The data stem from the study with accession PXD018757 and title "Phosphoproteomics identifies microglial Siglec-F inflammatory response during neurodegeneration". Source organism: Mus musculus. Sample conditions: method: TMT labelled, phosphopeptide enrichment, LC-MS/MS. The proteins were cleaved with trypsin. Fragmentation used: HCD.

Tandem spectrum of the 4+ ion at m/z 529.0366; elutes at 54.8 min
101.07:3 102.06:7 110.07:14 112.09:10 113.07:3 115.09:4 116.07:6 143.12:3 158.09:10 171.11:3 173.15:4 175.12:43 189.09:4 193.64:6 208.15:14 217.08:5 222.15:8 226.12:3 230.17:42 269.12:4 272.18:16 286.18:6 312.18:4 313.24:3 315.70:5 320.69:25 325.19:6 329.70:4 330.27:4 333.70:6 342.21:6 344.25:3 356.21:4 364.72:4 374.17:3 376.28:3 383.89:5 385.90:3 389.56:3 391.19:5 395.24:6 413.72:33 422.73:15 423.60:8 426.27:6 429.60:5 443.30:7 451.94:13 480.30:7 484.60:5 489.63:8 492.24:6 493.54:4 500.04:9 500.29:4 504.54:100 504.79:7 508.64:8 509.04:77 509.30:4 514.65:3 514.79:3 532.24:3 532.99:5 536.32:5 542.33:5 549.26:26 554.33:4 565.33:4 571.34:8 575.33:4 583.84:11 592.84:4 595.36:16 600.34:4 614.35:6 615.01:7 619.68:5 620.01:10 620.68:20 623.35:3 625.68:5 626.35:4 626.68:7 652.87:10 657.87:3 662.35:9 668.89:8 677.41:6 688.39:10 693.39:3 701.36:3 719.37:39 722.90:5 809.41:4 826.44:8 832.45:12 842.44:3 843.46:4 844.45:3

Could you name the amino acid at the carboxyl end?
Arginine (R)

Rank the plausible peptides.
(+229.16)-RGQS(+79.97)ADK(+229.16)LGLGTSER
Assignment confidence: 99%

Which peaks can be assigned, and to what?
101.07 is imm. Q, 102.06 is imm. E, 112.09 is imm. R-NH3, 143.12 is internal-LG-CO, 158.09 is y1-NH3, 171.11 is internal-LG, 175.12 is y1, 189.09 is internal-TS, 193.64 is b1++, 217.08 is internal-SE, 222.15 is b2++, 230.17 is tag ion, 286.18 is b3++, 320.69 is b4-H3PO4++, 356.21 is b5-H3PO4++, 374.17 is y3-NH3, 391.19 is y3, 413.72 is b6-H3PO4++, 426.27 is b2-NH3, 443.30 is b2, 484.60 is b9+++, 492.24 is y4, 504.54 is parent-H3PO4++++, 504.79 is parent-H3PO4++++ isotope, 532.24 is y5-NH3, 549.26 is y5, 554.33 is b3-NH3, 595.36 is y9++, 652.87 is y10++, 662.35 is y6, 677.41 is b9-H3PO4++, 688.39 is y11++, 701.36 is y7-H2O, 719.37 is y7, 722.90 is y12-H3PO4++, 826.44 is b6-H3PO4, 832.45 is y8

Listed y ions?
y1, y3, y4, y5, y6, y7, y8, y9, y10 and y11.

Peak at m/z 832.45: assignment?
The m/z 832.45 peak is y8, meaning the last 8 residues (LGLGTSER), charge 1+.